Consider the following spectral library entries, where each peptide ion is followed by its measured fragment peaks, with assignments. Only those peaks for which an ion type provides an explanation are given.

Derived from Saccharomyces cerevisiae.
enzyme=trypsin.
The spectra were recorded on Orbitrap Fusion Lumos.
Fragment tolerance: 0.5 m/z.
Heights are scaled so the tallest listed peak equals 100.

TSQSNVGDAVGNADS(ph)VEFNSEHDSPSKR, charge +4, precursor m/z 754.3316
(175.07,31) (y_1)
(244.18,57) (y_4++)
(487.23,32) (y_4)
(574.39,90) (y_5)
(617.23,39) (b_6)
(652.36,33) (y_11++)
(689.27,100) (y_6)
(789.15,34) (b_8)
(801.01,63) (y_14-H3PO4++)
(826.39,63) (y_7)
(842.37,34) (b_9-H2O)
(858.63,100) (y_15-H3PO4++)
(860.37,40) (b_9)
(972.10,39) (y_27+++)
(988.41,28) (a_11)
(1028.42,41) (y_18++)
(1029.23,59) (y_19-H3PO4++)
(1156.57,30) (y_10)
Estimated probability: 0.98

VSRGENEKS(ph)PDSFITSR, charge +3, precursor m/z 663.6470
(175.14,35) (y_1)
(363.13,38) (y_3)
(461.83,57) (y_8++)
(476.28,50) (y_4)
(549.98,21) (y_14+++)
(623.48,39) (y_5)
(631.13,33) (precursor-H3PO4+++)
(634.98,27) (b_12-H3PO4++)
(710.41,64) (y_6)
(825.39,24) (y_7)
(900.46,100) (b_8)
(901.51,68) (b_8 iso1)
(922.47,75) (y_8)
(923.48,38) (y_8 iso1)
Estimated probability: 0.99